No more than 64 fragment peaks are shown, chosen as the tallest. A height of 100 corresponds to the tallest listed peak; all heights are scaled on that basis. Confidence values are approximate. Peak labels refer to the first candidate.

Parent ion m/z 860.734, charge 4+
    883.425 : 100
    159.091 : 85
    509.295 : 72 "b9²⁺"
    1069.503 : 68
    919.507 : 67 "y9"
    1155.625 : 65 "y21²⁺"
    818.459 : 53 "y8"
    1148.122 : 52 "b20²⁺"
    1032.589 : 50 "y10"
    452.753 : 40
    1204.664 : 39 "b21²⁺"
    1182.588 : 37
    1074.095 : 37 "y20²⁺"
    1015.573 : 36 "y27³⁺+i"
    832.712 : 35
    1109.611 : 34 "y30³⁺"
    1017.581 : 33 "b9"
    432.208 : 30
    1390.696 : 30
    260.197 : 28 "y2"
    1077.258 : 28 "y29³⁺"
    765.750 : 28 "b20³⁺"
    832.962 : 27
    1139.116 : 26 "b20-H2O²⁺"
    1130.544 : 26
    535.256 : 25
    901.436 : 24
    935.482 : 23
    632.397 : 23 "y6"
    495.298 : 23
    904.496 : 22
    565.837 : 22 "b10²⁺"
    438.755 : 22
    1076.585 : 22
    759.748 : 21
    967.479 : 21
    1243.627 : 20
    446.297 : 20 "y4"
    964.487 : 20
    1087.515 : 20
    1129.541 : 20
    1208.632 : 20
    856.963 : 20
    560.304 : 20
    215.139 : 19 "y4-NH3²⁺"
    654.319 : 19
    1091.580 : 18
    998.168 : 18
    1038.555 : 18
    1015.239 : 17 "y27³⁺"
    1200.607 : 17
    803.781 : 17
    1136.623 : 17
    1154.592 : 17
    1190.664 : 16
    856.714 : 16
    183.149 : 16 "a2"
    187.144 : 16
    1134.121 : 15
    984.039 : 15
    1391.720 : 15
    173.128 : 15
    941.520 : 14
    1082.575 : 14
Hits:
- IPADIRITHIYSTTLRIDQSILTGESVSVIK | high, 90%
Theoretical neutral mass: 3438.9086 Da
Explained intensity: 41%
Bond coverage: 13 of 30
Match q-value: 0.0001
Order taken from the database: A3-D4, I5-H9, S12-S20, G24-E25, S26-V27, S28-V29, I30-K31

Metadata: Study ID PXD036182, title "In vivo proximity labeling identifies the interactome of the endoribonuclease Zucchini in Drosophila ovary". The sample analysed here came from Drosophila melanogaster. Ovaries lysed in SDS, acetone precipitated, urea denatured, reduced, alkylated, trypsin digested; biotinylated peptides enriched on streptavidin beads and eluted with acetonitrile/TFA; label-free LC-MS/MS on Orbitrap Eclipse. Sample conditions: material: ovary; genotype: transgenic Zucchini-TurboID; treatment: bait: Zucchini-TurboID; extract: streptavidin-enriched biotinylated peptides. Digestion was done with trypsin. Mass spectrometer: Orbitrap Eclipse. Fragmentation method: HCD.